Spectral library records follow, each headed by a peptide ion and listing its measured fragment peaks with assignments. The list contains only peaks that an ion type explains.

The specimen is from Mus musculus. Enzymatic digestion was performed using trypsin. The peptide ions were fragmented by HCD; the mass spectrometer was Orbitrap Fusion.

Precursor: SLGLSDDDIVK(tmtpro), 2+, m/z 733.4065
[
1) 143.118 (9) <internal LG-CO>
2) 171.113 (10) <internal LG>
3) 173.129 (33) <a2>
4) 201.124 (24) <b2>
5) 203.067 (7) <internal SD>
6) 258.146 (69) <b3>
7) 305.215 (22) <cleaved tag>
8) 318.094 (7) <internal SDD>
9) 433.123 (18) <internal SDDD>
10) 451.322 (100) <y1>
11) 550.391 (91) <y2>
12) 663.476 (29) <y3>
13) 778.501 (22) <y4>
14) 893.529 (13) <y5>
15) 1008.557 (21) <y6>
16) 1095.590 (30) <y7>
]
P(correct): 99%

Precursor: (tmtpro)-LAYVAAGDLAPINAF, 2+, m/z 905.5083
[
1) 120.081 (44) <F immonium>
2) 158.093 (29) <internal NA-CO>
3) 183.150 (62) <internal PI-CO>
4) 186.088 (35) <internal NA>
5) 211.144 (43) <internal PI>
6) 315.131 (15) <internal AAGD>
7) 325.188 (80) <internal PIN>
8) 351.168 (16) <y3>
9) 390.304 (24) <a1>
10) 396.226 (44) <internal APIN>
11) 418.300 (40) <b1>
12) 489.338 (55) <b2>
13) 544.279 (18) <y5-NH3>
14) 561.306 (35) <y5>
15) 624.407 (15) <a3>
16) 652.402 (100) <b3>
17) 751.470 (97) <b4>
18) 822.507 (56) <b5>
19) 893.552 (17) <b6>
20) 1065.594 (97) <b8>
21) 1178.678 (34) <b9>
22) 1249.712 (31) <b10>
23) 1250.718 (36) <b10 iso1>
]
P(correct): 99%

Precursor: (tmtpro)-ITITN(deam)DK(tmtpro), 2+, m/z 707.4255
[
1) 305.215 (72) <cleaved tag>
2) 390.306 (37) <a1>
3) 418.300 (90) <b1>
4) 451.322 (100) <y1>
5) 519.350 (35) <b2>
6) 566.350 (69) <y2>
7) 632.435 (45) <b3>
8) 681.378 (51) <y3>
9) 733.482 (25) <b4>
10) 782.427 (31) <y4>
11) 848.505 (45) <b5>
12) 963.536 (18) <b6>
13) 996.555 (36) <y6>
]
P(correct): 99%

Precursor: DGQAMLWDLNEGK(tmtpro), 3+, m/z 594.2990
[
1) 101.071 (19) <Q immonium>
2) 102.055 (12) <E immonium>
3) 159.092 (25) <W immonium>
4) 173.056 (16) <b2>
5) 203.085 (14) <internal AM>
6) 226.164 (11) <y1 2+>
7) 244.094 (10) <internal NE>
8) 254.675 (14) <y2 2+>
9) 283.105 (12) <b3-H2O>
10) 301.115 (36) <b3>
11) 302.115 (16) <internal WD>
12) 305.216 (21) <cleaved tag>
13) 372.152 (24) <b4>
14) 415.199 (23) <internal LWD>
15) 451.322 (79) <y1>
16) 503.194 (12) <b5>
17) 508.344 (100) <y2>
18) 637.386 (32) <y3>
19) 734.404 (19) <y4-NH3>
20) 751.430 (17) <y4>
]
P(correct): 99%

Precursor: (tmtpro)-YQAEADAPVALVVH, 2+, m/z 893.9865
[
1) 110.072 (25) <H immonium>
2) 156.077 (69) <y1>
3) 255.146 (34) <y2>
4) 268.166 (20) <internal APV>
5) 305.216 (21) <cleaved tag>
6) 468.280 (12) <b1>
7) 596.338 (18) <b2>
8) 796.414 (18) <b4>
9) 982.485 (54) <b6>
10) 1035.514 (13) <b7-H2O>
11) 1053.522 (100) <b7>
]
P(correct): 99%

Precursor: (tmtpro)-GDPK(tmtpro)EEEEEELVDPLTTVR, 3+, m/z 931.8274
[
1) 175.119 (7) <y1>
2) 312.192 (3) <internal PLT>
3) 476.285 (2) <y4>
4) 477.264 (27) <b2>
5) 568.337 (4) <b5 2+>
6) 632.856 (5) <b6 2+>
7) 668.409 (2) <y6-H2O>
8) 669.396 (3) <y6-NH3>
9) 686.421 (100) <y6>
10) 697.378 (3) <b7 2+>
11) 761.898 (4) <b8 2+>
12) 801.446 (4) <y7>
13) 826.423 (5) <b9 2+>
14) 890.943 (13) <b10 2+>
15) 900.518 (3) <y8>
16) 917.490 (2) <internal PK(tmtpro)EEE>
17) 925.823 (3) <prec-H2O 3+>
18) 947.484 (8) <b11 2+>
19) 997.021 (4) <b12 2+>
20) 1013.599 (3) <y9>
21) 1054.533 (23) <b13 2+>
22) 1142.644 (4) <y10>
23) 1159.111 (20) <y17 2+>
]
P(correct): 99%